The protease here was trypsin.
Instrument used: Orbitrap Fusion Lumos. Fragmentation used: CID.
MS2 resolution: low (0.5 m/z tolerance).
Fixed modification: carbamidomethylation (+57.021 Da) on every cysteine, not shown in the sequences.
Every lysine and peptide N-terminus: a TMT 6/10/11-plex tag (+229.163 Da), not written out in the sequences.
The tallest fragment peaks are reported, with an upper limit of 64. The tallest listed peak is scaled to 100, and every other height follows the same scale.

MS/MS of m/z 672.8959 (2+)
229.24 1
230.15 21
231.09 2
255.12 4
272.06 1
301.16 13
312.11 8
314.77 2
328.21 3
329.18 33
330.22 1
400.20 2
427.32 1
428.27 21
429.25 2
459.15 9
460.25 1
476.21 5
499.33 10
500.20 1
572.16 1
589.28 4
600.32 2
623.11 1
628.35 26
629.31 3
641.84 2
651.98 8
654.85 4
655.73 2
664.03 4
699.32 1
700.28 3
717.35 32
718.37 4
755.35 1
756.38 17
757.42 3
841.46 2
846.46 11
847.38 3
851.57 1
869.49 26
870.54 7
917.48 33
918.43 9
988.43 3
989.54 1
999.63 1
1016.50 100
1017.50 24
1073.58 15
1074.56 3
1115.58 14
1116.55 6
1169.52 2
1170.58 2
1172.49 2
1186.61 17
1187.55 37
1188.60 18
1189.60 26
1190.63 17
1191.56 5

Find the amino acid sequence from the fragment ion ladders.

Precursor (2+) at m/z 672.8959: neutral mass 1343.777 Da.

The y series goes from the C-terminus, and its starting value is water plus a proton (19.018):
y? 476.21: +457.19 = a gap that this step does not resolve
y? 589.28: +113.07 = L/I
y? 717.35: +128.07 = Q
y? 846.46: +129.11 = E
y? 917.48: +71.02 = A
y? 1016.50: +99.02 = V
MH+ minus the last y ion: 328.28 = V with the terminal +229.16

Series: b; read from: N-terminus; start: a proton (1.007):
b2 428.27: +427.26 = a gap (could be P + T, or V + V, after taking off the terminal +229.16, in either order)
b3 499.33: +71.06 = A
b4 628.35: +129.02 = E
b5 756.38: +128.03 = Q
b6 869.49: +113.11 = L/I
b8 1073.58: +204.09 = a gap (could be F + G, or G + M(+15.99), in either order)
Interval from the last b ion to the full peptide (MH+ less H2O): 253.19 = a gap (could be P + R, in either order)

Putting the steps together: VVAEQL[gap 204.09][gap 253.19]. This is not a full sequence. Leu and Ile weigh the same, so both are written L.

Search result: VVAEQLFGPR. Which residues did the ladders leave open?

FG accounts for the 204.09 gap (calc. 204.090).
PR accounts for the 253.19 gap (calc. 253.154).
Whole peptide: calculated 1343.776 Da, measured 1343.777.

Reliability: 99%
What each peak is:
| m/z | ion |
|---|---|
| 476.21 | y4 |
| 589.28 | y5 |
| 717.35 | y6 |
| 846.46 | y7 |
| 917.48 | y8 |
| 1016.50 | y9 |
| 428.27 | b2 |
| 499.33 | b3 |
| 628.35 | b4 |
| 756.38 | b5 |
| 869.49 | b6 |
| 1073.58 | b8 |
| 255.12 | y2-NH3 |
| 312.11 | y3-NH3 |
| 700.28 | y6-NH3 |
| 301.16 | a1 |
| 400.20 | a2 |
| 841.46 | a6 |
| 329.18 | y3 or b1 |
| 459.15 | y8++ or y4-NH3 |
| 664.03 | prec-H2O++ |
| 429.25 | b2 13C |
| 500.20 | b3 13C |
| 629.31 | b4 13C |
| 718.37 | y6 13C |
| 757.42 | b5 13C |
| 847.38 | y7 13C |
| 870.54 | b6 13C |
| 918.43 | y8 13C |
| 1017.50 | y9 13C |
| 1074.56 | b8 13C |